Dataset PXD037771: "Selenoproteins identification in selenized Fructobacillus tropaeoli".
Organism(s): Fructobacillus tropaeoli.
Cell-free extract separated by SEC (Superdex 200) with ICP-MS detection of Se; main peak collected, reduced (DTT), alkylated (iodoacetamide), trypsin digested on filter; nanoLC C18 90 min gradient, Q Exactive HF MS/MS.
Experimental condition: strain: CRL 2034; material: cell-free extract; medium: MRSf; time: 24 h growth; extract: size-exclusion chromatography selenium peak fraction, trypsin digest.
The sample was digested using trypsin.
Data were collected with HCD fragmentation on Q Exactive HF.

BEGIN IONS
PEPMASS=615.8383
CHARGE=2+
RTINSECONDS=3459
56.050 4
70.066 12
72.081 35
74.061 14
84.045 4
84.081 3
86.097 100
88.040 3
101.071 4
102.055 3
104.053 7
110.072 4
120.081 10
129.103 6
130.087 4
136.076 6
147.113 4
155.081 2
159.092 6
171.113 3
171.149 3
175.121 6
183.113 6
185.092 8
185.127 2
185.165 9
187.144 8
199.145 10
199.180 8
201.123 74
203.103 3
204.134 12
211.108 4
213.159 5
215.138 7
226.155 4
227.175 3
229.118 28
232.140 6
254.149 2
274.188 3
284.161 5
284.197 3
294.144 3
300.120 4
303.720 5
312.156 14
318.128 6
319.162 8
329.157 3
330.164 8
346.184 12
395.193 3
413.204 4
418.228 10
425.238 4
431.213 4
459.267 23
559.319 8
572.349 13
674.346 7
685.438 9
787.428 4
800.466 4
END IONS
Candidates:
* DLTTDLLINGR	99%
Modified residues: none | Molecular formula: C52H91N15O19 | Monoisotopic mass: 1229.6616 Da | Precursor mass error: +0.4 ppm | Intensity explained: 62% | Bond coverage: 9 of 10 | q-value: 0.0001 | Protein match: Large ribosomal subunit protein bL17 (rplQ, A0A3F3H1Z6) | Position in protein: 19-29 | Neutral mass: 1229.662 Da | Stretches of unproven order: D1-L2
Fragment assignments:
ion	m/z
imm T	74.061
imm L/I	86.097
a1	88.040
y1	175.121
TT-H2O internal	185.092
LT-CO internal	187.144
LL-CO internal	199.180
a2	201.123
TT internal	203.103
b2-H2O	211.108
LT internal	215.138
LL internal	227.175
b2	229.118
y2	232.140
TTD-H2O internal	300.120
b3-H2O	312.156
TTD internal	318.128
y3-NH3	329.157
b3	330.164
y3	346.184
b4-H2O	413.204
b4	431.213
y4	459.267
y5	572.349
y6	685.438
y7	800.466